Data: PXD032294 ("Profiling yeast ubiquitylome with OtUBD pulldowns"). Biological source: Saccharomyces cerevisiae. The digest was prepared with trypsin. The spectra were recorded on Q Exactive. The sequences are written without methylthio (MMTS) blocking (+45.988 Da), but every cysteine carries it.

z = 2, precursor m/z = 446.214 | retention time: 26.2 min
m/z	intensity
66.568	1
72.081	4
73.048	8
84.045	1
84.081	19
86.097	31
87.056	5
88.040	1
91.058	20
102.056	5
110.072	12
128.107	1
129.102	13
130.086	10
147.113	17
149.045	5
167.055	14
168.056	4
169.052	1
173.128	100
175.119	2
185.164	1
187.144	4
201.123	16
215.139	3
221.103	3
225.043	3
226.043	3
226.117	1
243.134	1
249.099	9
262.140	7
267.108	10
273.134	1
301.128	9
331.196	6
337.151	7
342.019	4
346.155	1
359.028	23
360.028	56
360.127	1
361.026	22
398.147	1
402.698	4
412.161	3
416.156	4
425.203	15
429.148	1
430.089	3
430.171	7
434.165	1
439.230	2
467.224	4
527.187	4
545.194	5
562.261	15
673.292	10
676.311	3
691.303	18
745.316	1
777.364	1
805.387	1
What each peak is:
a(2)	173.128
imm(L/I)	86.097
imm(K-NH3)	84.081
y(5)	691.303
y(1)	147.113
b(2)	201.123
y(3)	425.203
y(4)	562.261
y(1)-H2O	129.102
imm(H)	110.072
y(1)-NH3	130.086
y(5)-H2O	673.292
int EH	267.108
int EH-H2O	249.099
int HY	301.128
y(2)	262.140
int EHY	430.171
y(5)-H2O++	337.151
int EHYD	545.194
imm(E)	102.056
int HYD	416.156
y(6)++	402.698
b(4)	467.224
int LE-CO	215.139
int EHY-H2O	412.161
a(4)	439.230
b(6)	745.316
imm(D)	88.040
int HY-CO	273.134
int LE	243.134
imm(E-H2O)	84.045
y(5)++	346.155
Best match: SLEHYDK
Reliability: 0.99
Alternative assignments: -
Monoisotopic mass: 890.4134 Da
Matched intensity: 63%
Bonds covered: 6 of 6
Source protein: Eukaryotic translation initiation factor 3 subunit C (NIP1, P32497)
Protein's organism: Saccharomyces cerevisiae
Measured neutral mass: 890.413 Da
Order not shown by the fragments: none